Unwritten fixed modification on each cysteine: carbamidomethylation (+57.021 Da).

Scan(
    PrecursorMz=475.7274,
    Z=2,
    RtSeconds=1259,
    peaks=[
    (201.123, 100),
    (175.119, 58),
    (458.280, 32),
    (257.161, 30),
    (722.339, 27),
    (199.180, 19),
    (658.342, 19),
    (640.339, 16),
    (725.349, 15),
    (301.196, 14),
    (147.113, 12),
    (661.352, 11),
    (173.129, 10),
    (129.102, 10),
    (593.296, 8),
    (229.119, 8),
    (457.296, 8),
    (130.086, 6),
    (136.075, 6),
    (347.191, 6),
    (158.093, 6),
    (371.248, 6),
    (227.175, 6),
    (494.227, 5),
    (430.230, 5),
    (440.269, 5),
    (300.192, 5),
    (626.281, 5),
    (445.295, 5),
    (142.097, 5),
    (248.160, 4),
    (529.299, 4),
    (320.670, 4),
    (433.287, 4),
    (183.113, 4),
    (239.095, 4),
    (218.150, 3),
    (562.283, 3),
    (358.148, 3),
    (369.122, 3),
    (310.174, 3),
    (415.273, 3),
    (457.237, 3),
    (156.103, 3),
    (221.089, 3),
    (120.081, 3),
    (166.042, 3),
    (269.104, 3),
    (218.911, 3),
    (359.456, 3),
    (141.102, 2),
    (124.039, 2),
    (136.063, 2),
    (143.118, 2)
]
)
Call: DIEVM[+15.9949]EAK [0.99]
Modifications: oxidation on M5
Chemical formula: C39H67N9O16S
Calculated mass: 949.4426 Da
Backbone bonds with an ion: 6 of 7
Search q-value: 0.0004
Precursor neutral mass: 949.440 Da
Order not shown by the fragments: D1-I2
Assigned peaks: {"147.11": "y(1)+ +K", "218.15": "y(2)+ +A", "347.19": "y(3)+ +E", "494.23": "y(4)+ +M[+15.9949]", "593.30": "y(5)+ +V", "722.34": "y(6)+ +E", "229.12": "b(2)+ +DI", "129.10": "y(1)-H2O+", "130.09": "y(1)-NH3+", "430.23": "y(4)-CH4SO+", "529.30": "y(5)-CH4SO+", "658.34": "y(6)-CH4SO+", "201.12": "a(2)+"}

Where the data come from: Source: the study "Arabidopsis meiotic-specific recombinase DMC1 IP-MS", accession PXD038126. The biological source of the sample is Arabidopsis thaliana. The sample: treatment: anti-FLAG immunoprecipitation. The digestion used trypsin. Recorded with HCD fragmentation (instrument: Orbitrap Fusion Lumos).